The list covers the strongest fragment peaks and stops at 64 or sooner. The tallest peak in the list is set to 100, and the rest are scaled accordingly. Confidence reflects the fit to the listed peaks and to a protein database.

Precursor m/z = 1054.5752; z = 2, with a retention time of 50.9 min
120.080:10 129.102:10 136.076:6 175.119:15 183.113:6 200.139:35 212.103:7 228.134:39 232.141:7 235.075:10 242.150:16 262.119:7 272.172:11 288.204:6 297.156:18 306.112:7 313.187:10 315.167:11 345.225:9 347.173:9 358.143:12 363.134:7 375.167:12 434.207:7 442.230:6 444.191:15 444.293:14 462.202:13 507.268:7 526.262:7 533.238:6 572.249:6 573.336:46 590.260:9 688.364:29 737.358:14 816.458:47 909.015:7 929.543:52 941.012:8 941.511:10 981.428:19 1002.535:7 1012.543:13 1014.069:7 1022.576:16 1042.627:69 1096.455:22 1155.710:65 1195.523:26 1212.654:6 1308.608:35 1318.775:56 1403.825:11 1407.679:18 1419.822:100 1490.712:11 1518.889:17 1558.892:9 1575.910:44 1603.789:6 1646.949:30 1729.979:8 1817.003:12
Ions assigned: 175.119 y1 +R, 232.141 y2 +G, 345.225 y3 +L, 444.293 y4 +V, 573.336 y5 +E, 688.364 y6 +D, 816.458 y7 +K, 929.543 y8 +I, 1042.627 y9 +I, 1155.710 y10 +I, 1403.825 y12 +TF, 941.012 y17^2, 228.134 b2 +NL, 315.167 b3 +S, 297.156 b3-H2O, 200.139 a2, 235.075 internal-M[+31.9898]A, 120.080 immonium F, 941.511 y17^2+i
Top candidate: NLSM[+31.9898]AGVTFIIIKDEVLGR
Confidence: 90%
Modifications: dioxidation on M4 | Monoisotopic mass: 2107.1347 Da | Matched intensity: 42% | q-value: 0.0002 | Source protein: Phosphoserine aminotransferase (serC, A0A2D3L5L3) | Taxon: Prevotella intermedia

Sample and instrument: The analysed material came from Prevotella intermedia ATCC 25611 = DSM 20706. Sample details: strain: ATCC 25611; medium: brain-heart infusion and tryptic soy broth with hemin, vitamin K and cysteine; time: 24 h growth. The peptides come from proteins digested with trypsin. The instrument in this experiment was Orbitrap Fusion Lumos.